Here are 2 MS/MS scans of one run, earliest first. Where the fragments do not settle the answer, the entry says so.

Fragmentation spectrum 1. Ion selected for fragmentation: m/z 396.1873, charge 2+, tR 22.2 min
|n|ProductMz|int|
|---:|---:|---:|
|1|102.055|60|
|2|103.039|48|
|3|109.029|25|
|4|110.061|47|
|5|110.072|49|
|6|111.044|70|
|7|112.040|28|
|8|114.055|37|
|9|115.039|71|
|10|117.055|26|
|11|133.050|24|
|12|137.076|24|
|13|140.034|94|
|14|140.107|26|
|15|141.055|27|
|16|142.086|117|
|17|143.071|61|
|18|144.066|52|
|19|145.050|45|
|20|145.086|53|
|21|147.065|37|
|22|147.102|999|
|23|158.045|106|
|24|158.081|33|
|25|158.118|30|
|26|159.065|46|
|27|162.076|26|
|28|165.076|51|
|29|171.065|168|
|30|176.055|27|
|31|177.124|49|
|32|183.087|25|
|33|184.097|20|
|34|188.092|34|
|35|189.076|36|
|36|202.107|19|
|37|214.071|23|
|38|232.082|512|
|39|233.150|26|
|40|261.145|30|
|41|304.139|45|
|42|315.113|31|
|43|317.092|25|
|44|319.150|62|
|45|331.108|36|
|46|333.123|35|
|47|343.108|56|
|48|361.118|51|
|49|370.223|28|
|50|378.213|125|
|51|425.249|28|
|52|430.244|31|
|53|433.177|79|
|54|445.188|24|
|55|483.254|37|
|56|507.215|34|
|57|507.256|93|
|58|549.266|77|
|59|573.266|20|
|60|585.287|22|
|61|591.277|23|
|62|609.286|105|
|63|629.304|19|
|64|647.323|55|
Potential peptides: no confident match

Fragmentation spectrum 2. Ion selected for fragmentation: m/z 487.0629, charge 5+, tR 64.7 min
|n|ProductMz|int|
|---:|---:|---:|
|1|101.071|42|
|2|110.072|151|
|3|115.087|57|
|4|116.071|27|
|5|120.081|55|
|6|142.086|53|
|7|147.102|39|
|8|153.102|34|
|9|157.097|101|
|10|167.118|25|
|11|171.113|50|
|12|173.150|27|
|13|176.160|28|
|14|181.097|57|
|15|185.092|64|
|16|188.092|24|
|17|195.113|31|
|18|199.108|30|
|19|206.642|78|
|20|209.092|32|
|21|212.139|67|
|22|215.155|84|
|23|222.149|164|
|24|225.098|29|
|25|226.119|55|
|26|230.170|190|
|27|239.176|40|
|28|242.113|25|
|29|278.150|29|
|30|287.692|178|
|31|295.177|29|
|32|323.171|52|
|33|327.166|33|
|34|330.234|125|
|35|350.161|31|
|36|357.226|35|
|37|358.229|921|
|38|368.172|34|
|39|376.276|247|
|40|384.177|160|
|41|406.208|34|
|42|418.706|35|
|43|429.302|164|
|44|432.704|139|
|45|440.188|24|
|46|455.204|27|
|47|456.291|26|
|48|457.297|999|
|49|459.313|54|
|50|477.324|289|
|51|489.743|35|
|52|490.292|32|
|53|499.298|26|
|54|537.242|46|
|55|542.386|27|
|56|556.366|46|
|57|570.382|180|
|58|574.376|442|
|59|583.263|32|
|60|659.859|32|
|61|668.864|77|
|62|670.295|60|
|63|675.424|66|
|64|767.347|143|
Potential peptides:
1. [TMT6plex]-QVLPSGASHFT[Phospho]PPQTPTK[TMT6plex] | 0.60
2. [TMT6plex]-QVLPSGAS[Phospho]HFTPPQTPTK[TMT6plex] | 0.20
3. [TMT6plex]-QVLPS[Phospho]GASHFTPPQTPTK[TMT6plex] | 0.05
Localization is not certain.
Peak identities, assuming the first: imm. Q (101.071), imm. H (110.072), imm. F (120.081), int PS-28 (157.097), int PP-28 (167.118), int TP-28 (171.113), int TP-18 (181.097), int PS (185.092), int PP (195.113), int TP (199.108), int SH (225.098), int PQ (226.119), tag ion (230.170), int PSG (242.113), y3(2+) (287.692), int PPQ (323.171), int PQT (327.166), a1 (330.234), b1 (358.229), y1 (376.276), a2 (429.302), b2 (457.297), y2-18 (459.313), y2 (477.324), y7-18(2+) (490.292), y7(2+) (499.298), int PSGASH (537.242), a3 (542.386), y3-18 (556.366), b3 (570.382), y3 (574.376), b11-98(2+) (668.864), y4 (675.424)

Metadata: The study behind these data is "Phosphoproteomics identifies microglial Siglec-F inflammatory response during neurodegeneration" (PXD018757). Taxonomy: Mus musculus. The enzyme used for digestion was trypsin. The technique used to fragment the peptides was HCD.